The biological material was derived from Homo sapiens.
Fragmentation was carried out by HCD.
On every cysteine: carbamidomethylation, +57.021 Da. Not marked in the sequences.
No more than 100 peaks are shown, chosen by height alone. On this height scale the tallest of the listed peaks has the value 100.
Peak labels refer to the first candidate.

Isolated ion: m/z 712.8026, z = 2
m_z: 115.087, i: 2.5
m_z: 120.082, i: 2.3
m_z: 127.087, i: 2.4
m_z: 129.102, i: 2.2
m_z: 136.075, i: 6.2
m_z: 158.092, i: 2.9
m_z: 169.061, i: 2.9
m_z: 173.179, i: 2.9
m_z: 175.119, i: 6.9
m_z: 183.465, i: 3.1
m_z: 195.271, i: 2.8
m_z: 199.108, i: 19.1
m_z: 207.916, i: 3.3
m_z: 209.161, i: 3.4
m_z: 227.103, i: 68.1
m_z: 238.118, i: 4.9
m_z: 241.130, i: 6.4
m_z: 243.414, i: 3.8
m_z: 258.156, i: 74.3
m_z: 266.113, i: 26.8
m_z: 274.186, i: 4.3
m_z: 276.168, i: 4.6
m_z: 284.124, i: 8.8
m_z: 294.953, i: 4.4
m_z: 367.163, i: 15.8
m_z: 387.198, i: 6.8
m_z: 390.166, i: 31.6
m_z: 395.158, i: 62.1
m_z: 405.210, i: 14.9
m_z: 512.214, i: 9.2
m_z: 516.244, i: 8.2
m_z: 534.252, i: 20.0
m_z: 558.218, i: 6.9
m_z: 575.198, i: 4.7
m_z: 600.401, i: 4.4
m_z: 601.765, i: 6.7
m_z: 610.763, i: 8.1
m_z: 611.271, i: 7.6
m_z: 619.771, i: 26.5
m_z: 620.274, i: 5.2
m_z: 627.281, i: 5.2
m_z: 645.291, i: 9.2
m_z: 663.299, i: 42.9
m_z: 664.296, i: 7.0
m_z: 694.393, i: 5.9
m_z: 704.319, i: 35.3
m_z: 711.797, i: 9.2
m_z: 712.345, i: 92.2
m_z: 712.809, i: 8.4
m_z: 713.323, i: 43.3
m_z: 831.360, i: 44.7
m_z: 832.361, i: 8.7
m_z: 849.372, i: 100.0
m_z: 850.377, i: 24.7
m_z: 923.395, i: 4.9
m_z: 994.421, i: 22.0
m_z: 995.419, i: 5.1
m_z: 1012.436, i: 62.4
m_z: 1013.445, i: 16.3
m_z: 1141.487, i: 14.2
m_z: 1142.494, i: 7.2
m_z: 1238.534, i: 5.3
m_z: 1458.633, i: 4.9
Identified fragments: 175.119 = y(1), 276.168 = y(2), 405.210 = y(3), 534.252 = y(4), 663.299 = y(5), 849.372 = y(6), 1012.436 = y(7), 1141.487 = y(8), 1238.534 = y(9), 619.771 = y(9)++, 284.124 = b(3), 158.092 = y(1)-NH3, 258.156 = y(2)-H2O, 387.198 = y(3)-H2O, 516.244 = y(4)-H2O, 645.291 = y(5)-H2O, 831.360 = y(6)-H2O, 994.421 = y(7)-H2O, 610.763 = y(9)-H2O++, 169.061 = b(2)-H2O, 266.113 = b(3)-H2O, 395.158 = b(4)-H2O, 558.218 = b(5)-H2O, 199.108 = int PE-CO, 227.103 = int PE, 390.166 = int PEY, 136.075 = imm(Y), 620.274 = y(9)++ iso1, 832.361 = y(6)-H2O iso1, 850.377 = y(6) iso1, 995.419 = y(7)-H2O iso1, 1013.445 = y(7) iso1, 1142.494 = y(8) iso1
Proposed peptide: EGPEYWEEETR
Estimated probability: 99%
PTMs: none
Theoretical neutral mass: 1423.5892 Da
Mass error: +1.0 ppm
Intensity explained: 71%
Protein match: HLA class I histocompatibility antigen, alpha chain G (HLA-G, P17693)
Precursor neutral mass: 1423.591 Da
Residues whose order the peaks leave open: E1-G2